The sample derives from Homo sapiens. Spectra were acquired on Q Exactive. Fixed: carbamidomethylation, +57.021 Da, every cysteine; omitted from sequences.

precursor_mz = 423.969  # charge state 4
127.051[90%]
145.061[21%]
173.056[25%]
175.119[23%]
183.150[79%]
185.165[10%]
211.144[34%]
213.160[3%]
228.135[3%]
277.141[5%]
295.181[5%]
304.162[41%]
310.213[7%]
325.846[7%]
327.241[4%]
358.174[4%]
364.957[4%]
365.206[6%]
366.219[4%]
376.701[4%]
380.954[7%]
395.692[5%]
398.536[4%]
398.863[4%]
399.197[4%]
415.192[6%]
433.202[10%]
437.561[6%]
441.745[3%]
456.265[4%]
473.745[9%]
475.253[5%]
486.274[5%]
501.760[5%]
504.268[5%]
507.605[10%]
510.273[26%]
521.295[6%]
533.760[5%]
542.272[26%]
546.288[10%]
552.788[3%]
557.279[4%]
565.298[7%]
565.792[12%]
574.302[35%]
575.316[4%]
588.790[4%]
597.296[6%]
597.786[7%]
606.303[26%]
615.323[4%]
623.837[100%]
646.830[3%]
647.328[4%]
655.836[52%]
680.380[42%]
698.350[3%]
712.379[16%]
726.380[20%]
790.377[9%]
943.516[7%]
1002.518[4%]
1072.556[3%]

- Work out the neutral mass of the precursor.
  Mass (neutral) 1691.847 Da, computed as (m/z − 1.00728) × 4.

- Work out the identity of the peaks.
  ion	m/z
a2	145.061
b2	173.056
y1	175.119
int(PI-CO)	183.150
int(IV-CO)	185.165
int(PI)	211.144
int(IV)	213.160
int(VQ)	228.135
y2	304.162
int(PIV)	310.213
int(PM(+15.99)L)	358.174
y12(4+)	380.954
y6(2+)	395.692
y3-H2O	415.192
y3	433.202
y10(3+)	437.561
y7-CH4SO(2+)	441.745
y7(2+)	473.745
y11(3+)	475.253
y12(3+)	507.605
y8-CH4SO(2+)	510.273
int(VQHR)	521.295
y8-NH3(2+)	533.760
y8(2+)	542.272
y4	546.288
y9-CH4SO(2+)	574.302
y9-H2O(2+)	597.296
y9-NH3(2+)	597.786
y9(2+)	606.303
y10-CH4SO(2+)	623.837
y10-H2O(2+)	646.830
y10-NH3(2+)	647.328
y10(2+)	655.836
y11-CH4SO(2+)	680.380
y11(2+)	712.379
y6-CH4SO	726.380
y6	790.377

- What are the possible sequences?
  GDPIVQHRPM(+15.99)LEER
Estimated probability: 0.99